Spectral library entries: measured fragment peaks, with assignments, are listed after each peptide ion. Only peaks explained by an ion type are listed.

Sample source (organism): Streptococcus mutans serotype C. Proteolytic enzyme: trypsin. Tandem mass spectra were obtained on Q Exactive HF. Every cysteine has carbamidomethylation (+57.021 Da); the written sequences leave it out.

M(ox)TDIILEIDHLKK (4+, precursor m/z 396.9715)
249.091 = 100 = b2
364.115 = 79 = b3
129.102 = 78 = y1-H2O
477.204 = 68 = b4
449.209 = 57 = a4
215.139 = 55 = internal LE-CO
147.113 = 37 = y1
366.177 = 33 = internal IDH
753.461 = 26 = y6
243.134 = 22 = internal LE
525.346 = 21 = y4
413.204 = 20 = b4-CH4SO
110.072 = 19 = immonium H
Probability correct: 0.99

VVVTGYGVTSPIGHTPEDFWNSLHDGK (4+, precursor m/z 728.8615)
1444.648 = 100 = y12
975.462 = 56 = y17^2
1070.002 = 49 = y19^2 13C
201.123 = 48 = internal VT
319.161 = 48 = y3
456.219 = 46 = y4
770.379 = 43 = y7
240.135 = 36 = internal VTG-H2O
204.134 = 35 = y2
1147.548 = 35 = y21^2
1545.700 = 33 = y13
1103.526 = 31 = y9
221.092 = 31 = internal GY
1069.500 = 30 = y19^2
278.113 = 30 = internal GYG
1018.968 = 28 = y18^2
966.458 = 28 = y17-H2O^2
656.336 = 25 = y6
298.211 = 22 = b3
258.144 = 22 = internal VTG
379.160 = 21 = internal TGYG
956.457 = 21 = y8
1060.488 = 18 = y19-H2O^2
870.397 = 16 = y15^2
1257.580 = 15 = y23^2
569.308 = 14 = y5
1426.637 = 14 = y12-H2O
1682.776 = 14 = y14
296.134 = 13 = internal GHT
1218.553 = 13 = y10
322.138 = 13 = internal TGY
506.274 = 13 = internal PIGHT
1009.967 = 13 = y18-H2O^2
1739.789 = 12 = y15
421.210 = 12 = internal VTGY
438.213 = 12 = y4-H2O
1138.533 = 11 = y21-H2O^2
405.224 = 11 = internal PIGH
315.167 = 10 = internal NSL
Probability correct: 0.99

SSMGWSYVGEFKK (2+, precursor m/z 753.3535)
957.508 = 100 = y8
129.103 = 90 = y1-H2O
1200.595 = 66 = y10
104.053 = 62 = immonium M
608.341 = 48 = y5
159.091 = 42 = immonium W
350.171 = 25 = internal SYV
1143.569 = 24 = y9
707.410 = 24 = y6
120.081 = 19 = immonium F
898.384 = 17 = b8
363.133 = 17 = b4
136.077 = 17 = immonium Y
422.281 = 16 = y3
147.112 = 15 = y1
Probability correct: 0.90

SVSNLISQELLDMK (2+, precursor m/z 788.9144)
963.478 = 100 = y8
159.113 = 79 = a2
1076.566 = 56 = y9
187.108 = 39 = b2
278.152 = 37 = y2
315.165 = 37 = internal SNL
129.102 = 37 = y1-H2O
501.268 = 26 = b5
147.112 = 26 = y1
458.223 = 26 = internal ISQE
393.179 = 25 = y3
619.346 = 18 = y5
506.265 = 18 = y4
484.246 = 18 = b5-NH3
1390.706 = 18 = y12
345.141 = 16 = internal SQE
1189.643 = 15 = y10
414.235 = 15 = internal VSNL
748.391 = 15 = y6
370.172 = 15 = b4-H2O
876.438 = 8 = y7
130.087 = 8 = y1-NH3
483.260 = 8 = b5-H2O
Probability correct: 0.99

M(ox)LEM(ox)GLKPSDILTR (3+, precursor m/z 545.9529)
801.446 = 100 = y7
233.131 = 31 = a2
502.334 = 25 = y4
704.393 = 23 = y6
389.249 = 15 = y3
401.230 = 14 = y7^2
143.118 = 14 = internal GL-CO
617.361 = 13 = y5
929.541 = 11 = y8
175.119 = 10 = y1
197.128 = 8 = b2-CH4SO
276.166 = 7 = y2
261.127 = 7 = b2
623.843 = 7 = y11^2
187.145 = 7 = internal LT-CO
688.363 = 6 = y12^2
591.845 = 6 = y11-CH4SO^2
171.113 = 6 = internal GL
318.147 = 6 = internal M(ox)GL
390.168 = 5 = b3
656.367 = 5 = y12-CH4SO^2
185.092 = 5 = internal PS
465.274 = 5 = y8^2
530.226 = 5 = b5-CH4SO
326.172 = 5 = b3-CH4SO
783.429 = 4 = y7-H2O
643.313 = 4 = b6-CH4SO
215.139 = 4 = internal LT
300.119 = 4 = internal PSD
205.065 = 4 = internal M(ox)G
550.322 = 3 = y10^2
1099.640 = 3 = y10
259.141 = 3 = y2-NH3
157.097 = 3 = internal PS-CO
Probability correct: 0.99